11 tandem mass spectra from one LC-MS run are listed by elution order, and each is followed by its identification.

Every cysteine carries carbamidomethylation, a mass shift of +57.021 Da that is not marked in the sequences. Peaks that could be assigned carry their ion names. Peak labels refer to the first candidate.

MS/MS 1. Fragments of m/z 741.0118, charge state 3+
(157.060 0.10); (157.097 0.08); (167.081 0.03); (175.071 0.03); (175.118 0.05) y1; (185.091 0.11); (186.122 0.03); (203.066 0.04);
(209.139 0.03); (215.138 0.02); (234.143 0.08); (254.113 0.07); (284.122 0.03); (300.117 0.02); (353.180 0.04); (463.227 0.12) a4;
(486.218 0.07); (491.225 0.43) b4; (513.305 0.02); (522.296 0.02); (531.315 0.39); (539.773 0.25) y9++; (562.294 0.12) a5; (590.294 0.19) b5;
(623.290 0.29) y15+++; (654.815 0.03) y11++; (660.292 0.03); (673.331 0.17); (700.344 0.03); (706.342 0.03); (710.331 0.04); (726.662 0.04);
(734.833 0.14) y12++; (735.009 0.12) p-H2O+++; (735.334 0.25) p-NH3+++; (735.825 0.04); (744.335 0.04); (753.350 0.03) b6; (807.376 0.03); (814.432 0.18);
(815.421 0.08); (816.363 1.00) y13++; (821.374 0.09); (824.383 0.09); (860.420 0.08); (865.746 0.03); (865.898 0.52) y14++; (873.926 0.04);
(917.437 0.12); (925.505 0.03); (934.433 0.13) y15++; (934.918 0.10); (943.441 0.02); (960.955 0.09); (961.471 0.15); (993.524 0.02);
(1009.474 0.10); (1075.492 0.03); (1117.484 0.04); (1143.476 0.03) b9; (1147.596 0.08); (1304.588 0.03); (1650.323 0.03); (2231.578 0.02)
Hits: {"(pyro)-QLEHVYCTETRPYNQGSR": 0.90}
Precursor error: +5.3 ppm | Backbone bonds with an ion: 7 of 17 | Observed mass: 2220.014 Da | Residues whose order the peaks leave open: Q1-E3, T8-E9, T10-S17

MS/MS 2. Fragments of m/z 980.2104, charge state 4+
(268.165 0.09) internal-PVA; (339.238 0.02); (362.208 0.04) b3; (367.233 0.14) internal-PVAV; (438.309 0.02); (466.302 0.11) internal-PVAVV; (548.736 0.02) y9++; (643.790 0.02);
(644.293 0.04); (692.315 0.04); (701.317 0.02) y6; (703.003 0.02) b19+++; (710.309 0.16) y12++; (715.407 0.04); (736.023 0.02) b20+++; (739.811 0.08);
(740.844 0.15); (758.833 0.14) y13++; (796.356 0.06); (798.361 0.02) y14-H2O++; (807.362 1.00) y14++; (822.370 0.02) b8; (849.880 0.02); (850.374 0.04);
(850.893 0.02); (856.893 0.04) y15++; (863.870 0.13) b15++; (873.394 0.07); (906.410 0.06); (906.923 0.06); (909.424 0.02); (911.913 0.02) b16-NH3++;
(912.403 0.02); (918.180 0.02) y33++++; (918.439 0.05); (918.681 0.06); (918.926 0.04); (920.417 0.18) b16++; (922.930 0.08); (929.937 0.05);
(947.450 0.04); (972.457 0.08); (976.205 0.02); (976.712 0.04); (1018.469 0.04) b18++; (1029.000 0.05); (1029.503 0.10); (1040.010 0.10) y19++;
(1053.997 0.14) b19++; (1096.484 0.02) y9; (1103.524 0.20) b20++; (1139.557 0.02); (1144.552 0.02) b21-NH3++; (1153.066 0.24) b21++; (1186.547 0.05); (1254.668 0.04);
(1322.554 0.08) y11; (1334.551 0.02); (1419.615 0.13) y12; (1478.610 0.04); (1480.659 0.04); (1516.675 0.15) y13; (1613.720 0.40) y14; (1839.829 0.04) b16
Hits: {"TFLGSNSDYCVHHAHIPVAVVPPPPEHEESQSHKD": 0.90}
Precursor error: -2.6 ppm | Backbone bonds with an ion: 14 of 34 | Observed mass: 3916.812 Da | Residues whose order the peaks leave open: T1-F2, G4-D8, Y9-H15, P17-V18, P25-E26, H27-E29, S30-D35

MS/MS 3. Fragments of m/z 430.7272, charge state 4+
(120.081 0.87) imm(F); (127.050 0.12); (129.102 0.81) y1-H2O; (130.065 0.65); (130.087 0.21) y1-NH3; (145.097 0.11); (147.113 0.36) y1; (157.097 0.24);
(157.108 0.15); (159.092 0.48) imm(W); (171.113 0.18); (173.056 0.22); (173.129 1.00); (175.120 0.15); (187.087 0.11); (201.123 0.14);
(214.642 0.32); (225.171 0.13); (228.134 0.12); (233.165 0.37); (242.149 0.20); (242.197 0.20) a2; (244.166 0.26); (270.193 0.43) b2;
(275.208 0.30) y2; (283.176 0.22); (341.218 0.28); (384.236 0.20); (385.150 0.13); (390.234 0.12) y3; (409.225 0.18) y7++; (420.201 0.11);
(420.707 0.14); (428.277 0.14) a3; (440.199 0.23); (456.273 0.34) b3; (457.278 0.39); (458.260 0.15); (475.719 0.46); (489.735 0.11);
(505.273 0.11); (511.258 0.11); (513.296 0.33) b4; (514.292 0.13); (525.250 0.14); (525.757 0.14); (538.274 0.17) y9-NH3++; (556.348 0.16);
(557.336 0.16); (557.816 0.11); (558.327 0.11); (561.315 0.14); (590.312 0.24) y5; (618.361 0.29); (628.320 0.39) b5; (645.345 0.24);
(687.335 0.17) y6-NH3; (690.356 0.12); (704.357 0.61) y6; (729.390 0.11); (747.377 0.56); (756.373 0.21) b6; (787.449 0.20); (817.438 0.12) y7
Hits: {"RLWGDQFINAEDKK": 0.99}
Precursor error: +3.3 ppm | Backbone bonds with an ion: 11 of 13 | Observed mass: 1718.880 Da | Residues whose order the peaks leave open: R1-L2, A10-E11

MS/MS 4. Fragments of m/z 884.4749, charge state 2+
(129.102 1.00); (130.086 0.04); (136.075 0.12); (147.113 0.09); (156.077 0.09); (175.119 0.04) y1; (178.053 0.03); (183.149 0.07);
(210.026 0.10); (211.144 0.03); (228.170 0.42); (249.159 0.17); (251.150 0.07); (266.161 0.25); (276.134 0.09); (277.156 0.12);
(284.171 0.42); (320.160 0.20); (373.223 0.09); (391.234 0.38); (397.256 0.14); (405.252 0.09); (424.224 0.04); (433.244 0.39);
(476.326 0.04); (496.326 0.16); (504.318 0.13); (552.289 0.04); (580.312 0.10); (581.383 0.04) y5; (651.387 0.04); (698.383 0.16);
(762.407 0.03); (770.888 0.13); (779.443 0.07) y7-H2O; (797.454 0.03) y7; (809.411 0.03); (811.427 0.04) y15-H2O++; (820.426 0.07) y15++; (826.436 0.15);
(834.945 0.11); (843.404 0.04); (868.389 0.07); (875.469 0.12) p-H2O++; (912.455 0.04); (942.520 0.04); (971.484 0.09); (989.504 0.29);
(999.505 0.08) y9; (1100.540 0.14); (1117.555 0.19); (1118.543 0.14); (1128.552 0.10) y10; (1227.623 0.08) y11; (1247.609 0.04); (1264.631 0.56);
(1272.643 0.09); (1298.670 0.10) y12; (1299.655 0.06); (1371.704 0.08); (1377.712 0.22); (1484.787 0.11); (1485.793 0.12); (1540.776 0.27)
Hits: {"KELVAVESDSEPVPIR": 0.85}
Precursor error: -3.5 ppm | Backbone bonds with an ion: 8 of 15 | Observed mass: 1766.935 Da | Residues whose order the peaks leave open: E2-V4, S8-D9, S10-E11, P12-I15

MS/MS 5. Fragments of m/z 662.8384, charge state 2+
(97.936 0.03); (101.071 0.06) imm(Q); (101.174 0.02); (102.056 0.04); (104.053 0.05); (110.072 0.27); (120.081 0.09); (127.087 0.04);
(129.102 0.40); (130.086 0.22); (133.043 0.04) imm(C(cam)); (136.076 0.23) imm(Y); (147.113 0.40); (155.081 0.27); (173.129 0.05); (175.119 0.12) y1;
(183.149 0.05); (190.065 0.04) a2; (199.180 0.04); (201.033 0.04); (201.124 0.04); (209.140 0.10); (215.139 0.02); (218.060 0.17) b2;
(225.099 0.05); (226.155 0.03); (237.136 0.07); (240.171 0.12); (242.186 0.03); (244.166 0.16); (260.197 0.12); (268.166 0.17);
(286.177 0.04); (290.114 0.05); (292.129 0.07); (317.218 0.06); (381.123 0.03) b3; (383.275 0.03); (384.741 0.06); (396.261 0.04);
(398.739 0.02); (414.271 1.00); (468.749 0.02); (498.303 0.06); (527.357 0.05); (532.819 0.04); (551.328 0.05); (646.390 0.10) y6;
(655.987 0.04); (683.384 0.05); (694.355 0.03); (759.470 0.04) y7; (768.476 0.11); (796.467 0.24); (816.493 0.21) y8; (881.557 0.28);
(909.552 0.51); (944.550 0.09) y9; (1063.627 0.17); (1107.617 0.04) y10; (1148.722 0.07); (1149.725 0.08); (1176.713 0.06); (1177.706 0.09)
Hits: {"GCYQGLSATLVR": 0.90}
Precursor error: +1.3 ppm | Backbone bonds with an ion: 6 of 11 | Observed mass: 1323.662 Da | Residues whose order the peaks leave open: G1-C2, S7-V11

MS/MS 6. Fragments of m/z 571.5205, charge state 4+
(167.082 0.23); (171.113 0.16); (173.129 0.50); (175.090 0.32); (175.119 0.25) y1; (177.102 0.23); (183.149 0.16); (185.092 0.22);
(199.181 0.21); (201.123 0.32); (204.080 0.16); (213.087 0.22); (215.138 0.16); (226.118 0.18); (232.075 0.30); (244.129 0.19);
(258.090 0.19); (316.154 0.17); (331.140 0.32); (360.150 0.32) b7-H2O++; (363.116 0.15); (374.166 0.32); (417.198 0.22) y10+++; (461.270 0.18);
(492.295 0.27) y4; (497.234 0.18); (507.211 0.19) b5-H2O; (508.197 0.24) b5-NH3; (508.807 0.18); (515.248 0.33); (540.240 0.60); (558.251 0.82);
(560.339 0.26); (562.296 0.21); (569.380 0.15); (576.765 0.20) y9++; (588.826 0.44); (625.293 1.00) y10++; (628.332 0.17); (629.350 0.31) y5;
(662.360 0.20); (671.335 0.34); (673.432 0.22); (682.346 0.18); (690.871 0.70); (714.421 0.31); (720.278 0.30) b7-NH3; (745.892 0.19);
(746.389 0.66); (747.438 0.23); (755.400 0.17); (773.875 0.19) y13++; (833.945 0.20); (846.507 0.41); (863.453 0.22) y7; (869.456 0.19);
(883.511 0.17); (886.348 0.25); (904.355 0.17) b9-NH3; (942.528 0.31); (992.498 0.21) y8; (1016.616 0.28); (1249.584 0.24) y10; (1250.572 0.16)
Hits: {"QGMAHPDPSLPCESFHFGLR": 0.90}
Precursor error: +7.3 ppm | Backbone bonds with an ion: 8 of 19 | Observed mass: 2282.053 Da | Residues whose order the peaks leave open: Q1-D7, P8-L10, S14-F15, F17-L19

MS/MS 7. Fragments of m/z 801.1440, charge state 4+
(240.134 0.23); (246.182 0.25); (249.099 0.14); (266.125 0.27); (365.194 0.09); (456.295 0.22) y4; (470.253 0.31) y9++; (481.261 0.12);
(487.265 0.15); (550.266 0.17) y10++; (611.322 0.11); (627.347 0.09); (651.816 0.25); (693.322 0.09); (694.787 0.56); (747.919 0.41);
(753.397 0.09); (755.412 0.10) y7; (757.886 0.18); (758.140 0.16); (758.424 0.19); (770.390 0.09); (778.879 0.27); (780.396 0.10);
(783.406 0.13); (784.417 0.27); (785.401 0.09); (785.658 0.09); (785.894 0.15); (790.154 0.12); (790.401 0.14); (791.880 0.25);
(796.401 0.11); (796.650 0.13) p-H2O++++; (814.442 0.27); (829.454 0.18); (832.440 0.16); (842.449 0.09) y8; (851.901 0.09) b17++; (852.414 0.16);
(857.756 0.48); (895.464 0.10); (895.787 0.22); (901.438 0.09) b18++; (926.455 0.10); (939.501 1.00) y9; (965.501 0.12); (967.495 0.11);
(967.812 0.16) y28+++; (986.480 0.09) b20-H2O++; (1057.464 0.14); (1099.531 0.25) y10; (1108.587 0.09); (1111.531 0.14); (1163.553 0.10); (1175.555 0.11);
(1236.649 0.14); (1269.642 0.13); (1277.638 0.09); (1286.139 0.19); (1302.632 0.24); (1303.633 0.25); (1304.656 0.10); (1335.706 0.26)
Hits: {"ADNPGVYNGTWGGKGEVVTSICPSNGQPIAR": 0.90}
Precursor error: +5.0 ppm | Backbone bonds with an ion: 8 of 30 | Observed mass: 3200.547 Da | Residues whose order the peaks leave open: A1-N3, P4-V17, T19-I21, N25-Q27, P28-R31

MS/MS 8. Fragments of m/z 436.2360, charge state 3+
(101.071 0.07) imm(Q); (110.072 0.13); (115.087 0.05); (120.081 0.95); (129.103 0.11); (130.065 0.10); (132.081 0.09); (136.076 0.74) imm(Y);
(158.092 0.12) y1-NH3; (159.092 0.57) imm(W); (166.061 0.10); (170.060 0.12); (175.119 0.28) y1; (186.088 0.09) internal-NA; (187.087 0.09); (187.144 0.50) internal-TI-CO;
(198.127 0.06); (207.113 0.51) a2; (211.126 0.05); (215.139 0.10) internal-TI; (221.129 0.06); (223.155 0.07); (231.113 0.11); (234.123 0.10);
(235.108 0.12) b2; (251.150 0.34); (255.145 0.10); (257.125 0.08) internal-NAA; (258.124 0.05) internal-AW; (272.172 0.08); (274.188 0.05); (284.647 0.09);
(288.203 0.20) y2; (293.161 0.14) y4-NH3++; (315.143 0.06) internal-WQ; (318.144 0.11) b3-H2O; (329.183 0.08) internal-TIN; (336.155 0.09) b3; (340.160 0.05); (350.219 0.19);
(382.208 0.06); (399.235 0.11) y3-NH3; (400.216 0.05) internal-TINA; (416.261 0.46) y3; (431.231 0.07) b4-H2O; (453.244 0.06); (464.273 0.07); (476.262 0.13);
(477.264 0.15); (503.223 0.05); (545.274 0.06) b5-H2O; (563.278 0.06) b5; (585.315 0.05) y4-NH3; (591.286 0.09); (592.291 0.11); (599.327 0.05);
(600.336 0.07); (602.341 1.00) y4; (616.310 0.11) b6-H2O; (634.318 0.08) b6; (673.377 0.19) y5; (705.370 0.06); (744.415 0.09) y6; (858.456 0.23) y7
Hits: {"AYTINAAWQLR": 0.99}
Precursor error: +2.4 ppm | Backbone bonds with an ion: 9 of 10 | Observed mass: 1305.686 Da | Residues whose order the peaks leave open: A1-Y2

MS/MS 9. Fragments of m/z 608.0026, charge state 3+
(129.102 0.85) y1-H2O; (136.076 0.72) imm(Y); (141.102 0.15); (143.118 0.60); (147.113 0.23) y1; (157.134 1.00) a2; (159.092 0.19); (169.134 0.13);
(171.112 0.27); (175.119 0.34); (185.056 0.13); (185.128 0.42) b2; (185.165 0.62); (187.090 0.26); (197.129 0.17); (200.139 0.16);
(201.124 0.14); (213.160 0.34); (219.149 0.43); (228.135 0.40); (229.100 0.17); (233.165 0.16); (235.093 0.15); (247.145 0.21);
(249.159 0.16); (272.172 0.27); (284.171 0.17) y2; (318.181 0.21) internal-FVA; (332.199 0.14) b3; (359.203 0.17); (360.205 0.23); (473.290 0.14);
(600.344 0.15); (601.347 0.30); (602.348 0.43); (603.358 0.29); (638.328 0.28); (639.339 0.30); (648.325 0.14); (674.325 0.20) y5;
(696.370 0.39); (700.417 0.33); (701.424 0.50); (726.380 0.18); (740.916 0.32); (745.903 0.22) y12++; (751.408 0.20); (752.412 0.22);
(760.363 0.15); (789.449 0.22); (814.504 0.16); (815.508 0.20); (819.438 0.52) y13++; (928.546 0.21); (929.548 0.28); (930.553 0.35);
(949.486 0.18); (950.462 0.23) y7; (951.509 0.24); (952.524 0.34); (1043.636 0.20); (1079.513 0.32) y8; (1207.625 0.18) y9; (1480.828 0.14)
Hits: {"AIFVALKEYINEFHK": 0.99}
Precursor error: +1.9 ppm | Backbone bonds with an ion: 8 of 14 | Observed mass: 1820.986 Da | Residues whose order the peaks leave open: A1-I2, V4-L6, Y9-I10, N11-F13

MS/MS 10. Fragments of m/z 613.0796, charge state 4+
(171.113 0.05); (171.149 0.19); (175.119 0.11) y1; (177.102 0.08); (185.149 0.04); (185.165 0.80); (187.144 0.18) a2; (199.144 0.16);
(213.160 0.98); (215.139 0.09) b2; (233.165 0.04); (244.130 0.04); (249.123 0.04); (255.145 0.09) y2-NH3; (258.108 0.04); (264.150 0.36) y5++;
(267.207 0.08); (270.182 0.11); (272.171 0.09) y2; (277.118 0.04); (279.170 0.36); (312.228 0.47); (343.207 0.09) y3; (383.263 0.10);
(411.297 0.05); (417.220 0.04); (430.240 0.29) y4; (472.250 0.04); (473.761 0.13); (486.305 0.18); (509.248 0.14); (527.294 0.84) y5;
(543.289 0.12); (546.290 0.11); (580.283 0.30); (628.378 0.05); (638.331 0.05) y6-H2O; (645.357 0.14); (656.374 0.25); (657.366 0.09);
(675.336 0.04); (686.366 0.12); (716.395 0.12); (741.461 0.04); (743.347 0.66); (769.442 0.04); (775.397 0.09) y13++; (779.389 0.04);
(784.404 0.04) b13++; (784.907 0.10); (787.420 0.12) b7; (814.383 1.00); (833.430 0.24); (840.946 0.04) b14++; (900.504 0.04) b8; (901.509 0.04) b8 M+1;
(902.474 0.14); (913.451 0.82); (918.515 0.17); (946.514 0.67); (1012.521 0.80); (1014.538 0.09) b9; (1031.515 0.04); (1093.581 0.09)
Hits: {"TLTKDDLLNFYKDLLEPSAPR": 0.99}
Precursor error: -0.3 ppm | Backbone bonds with an ion: 11 of 20 | Observed mass: 2448.289 Da | Residues whose order the peaks leave open: T1-L2, T3-L7, F10-D13, L15-E16

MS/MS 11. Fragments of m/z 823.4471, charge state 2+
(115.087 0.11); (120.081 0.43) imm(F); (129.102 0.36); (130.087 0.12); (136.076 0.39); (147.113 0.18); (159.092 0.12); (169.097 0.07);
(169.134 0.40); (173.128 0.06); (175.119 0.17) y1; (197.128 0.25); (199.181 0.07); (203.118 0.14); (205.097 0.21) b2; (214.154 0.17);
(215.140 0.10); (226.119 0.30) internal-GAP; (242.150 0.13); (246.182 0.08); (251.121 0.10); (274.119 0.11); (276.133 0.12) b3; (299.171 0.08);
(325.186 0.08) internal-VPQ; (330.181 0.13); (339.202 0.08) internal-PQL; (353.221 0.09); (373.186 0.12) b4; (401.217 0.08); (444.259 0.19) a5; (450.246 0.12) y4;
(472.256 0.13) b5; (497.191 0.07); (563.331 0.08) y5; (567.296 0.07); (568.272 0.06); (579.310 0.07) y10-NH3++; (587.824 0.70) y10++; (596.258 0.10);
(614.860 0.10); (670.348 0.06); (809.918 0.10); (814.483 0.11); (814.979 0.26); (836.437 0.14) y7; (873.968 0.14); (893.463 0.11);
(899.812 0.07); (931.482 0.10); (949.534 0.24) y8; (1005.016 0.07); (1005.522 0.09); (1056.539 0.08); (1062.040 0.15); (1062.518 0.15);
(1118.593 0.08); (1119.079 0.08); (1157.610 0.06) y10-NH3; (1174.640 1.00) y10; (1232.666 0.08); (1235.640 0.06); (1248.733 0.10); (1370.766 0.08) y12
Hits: {"FGAPVPQLCLIFAGR": 0.99}
Precursor error: -0.8 ppm | Backbone bonds with an ion: 9 of 14 | Observed mass: 1644.880 Da | Residues whose order the peaks leave open: F1-G2, P6-Q7, C9-L10, F12-G14

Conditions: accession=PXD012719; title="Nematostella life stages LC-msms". Origin (species): Nematostella vectensis. The enzyme used for digestion was trypsin. The spectra come from Q Exactive, and fragmentation was by HCD.